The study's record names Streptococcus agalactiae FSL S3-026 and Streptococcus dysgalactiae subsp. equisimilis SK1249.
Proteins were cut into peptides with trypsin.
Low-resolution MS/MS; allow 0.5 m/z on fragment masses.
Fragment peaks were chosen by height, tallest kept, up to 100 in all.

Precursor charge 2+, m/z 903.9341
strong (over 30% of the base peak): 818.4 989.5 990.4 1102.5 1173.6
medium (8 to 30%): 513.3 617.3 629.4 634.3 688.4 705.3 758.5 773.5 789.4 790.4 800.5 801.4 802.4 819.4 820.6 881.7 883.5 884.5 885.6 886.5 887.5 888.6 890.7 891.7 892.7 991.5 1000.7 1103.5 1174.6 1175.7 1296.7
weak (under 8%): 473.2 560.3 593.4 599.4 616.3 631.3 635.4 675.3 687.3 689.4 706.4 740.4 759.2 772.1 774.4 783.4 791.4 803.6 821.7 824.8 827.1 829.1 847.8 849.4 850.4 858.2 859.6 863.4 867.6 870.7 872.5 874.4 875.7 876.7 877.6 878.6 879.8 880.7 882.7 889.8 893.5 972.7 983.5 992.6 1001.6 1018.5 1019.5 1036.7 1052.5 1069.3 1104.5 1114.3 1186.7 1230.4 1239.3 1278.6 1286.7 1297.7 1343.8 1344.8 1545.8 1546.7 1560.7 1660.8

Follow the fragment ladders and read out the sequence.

At charge 2+, a precursor m/z of 903.9341 gives a neutral mass of 1805.854 Da.

y-ion series, C-terminus onward, starting at 19.018 (water plus a proton):
y(n) 473.2: +454.2 = a gap that this step does not resolve
y(n) 560.3: +87.1 = S
y(n) 675.3: +115.0 = D
y(n) 789.4: +114.1 = N
y(n) 989.5: +200.1 = a gap that fits A + E, or C + P, or L/I + S, or T + V (order open)
y(n) 1102.5: +113.0 = L/I
y(n) 1173.6: +71.1 = A
y(n) 1286.7: +113.1 = L/I
y(n) 1343.8: +57.1 = G
y(n) 1545.8: +202.0 = a gap that fits A + M, or C + V, or D + S, or T + T (order open)
MH+ exceeds the last y ion by 261.1, corresponding to a gap that fits F + N, or M(+15.99) + N (order open)

Start at 1.007 (a proton) and follow the b series from the N-terminus:
b(n) 634.3: +633.3 = a gap that this step does not resolve
b(n) 705.3: +71.0 = A
b(n) 818.4: +113.1 = L/I
b(n) 1018.5: +200.1 = a gap that fits A + E, or C + P, or L/I + S, or T + V (order open)
b(n) 1660.8: +642.3 = a gap that this step does not resolve
The whole peptide (MH+ - H2O) lies 128.1 above the last b ion, matching K/Q

Joining the ladders at b 1660.8 and y 473.2: 326.1 = maybe Y + Y

So far the sequence reads [261.1][202.0]GLAL[200.1]NDS[326.1](K/Q), with masses in place of the unread parts. Leu and Ile weigh the same, so both are written L.

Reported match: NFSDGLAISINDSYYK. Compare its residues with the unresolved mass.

261.1: NF, 261.111 by calculation
202.0: SD, 202.059 by calculation
200.1: SI, 200.116 by calculation
326.1: YY, 326.127 by calculation
The whole peptide comes to 1805.847 Da, against 1805.854 measured.

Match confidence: 99%
Peak labels:
473.2	y3
560.3	y4
675.3	y5
789.4	y6
989.5	y8
1102.5	y9
1173.6	y10
1286.7	y11
1343.8	y12
1545.8	y14
773.5	y14^2+
634.3	b6
705.3	b7
818.4	b8
1018.5	b10
1660.8	b15
616.3	b6-18
617.3	b6-17
687.3	b7-18
688.4	b7-17
800.5	b8-18
801.4	b8-17
887.5	b9-18
635.4	b6 isotope
689.4	b7-17 isotope
706.4	b7 isotope
790.4	y6 isotope
802.4	b8-17 isotope
819.4	b8 isotope
990.4	y8 isotope
1103.5	y9 isotope
1174.6	y10 isotope
1344.8	y12 isotope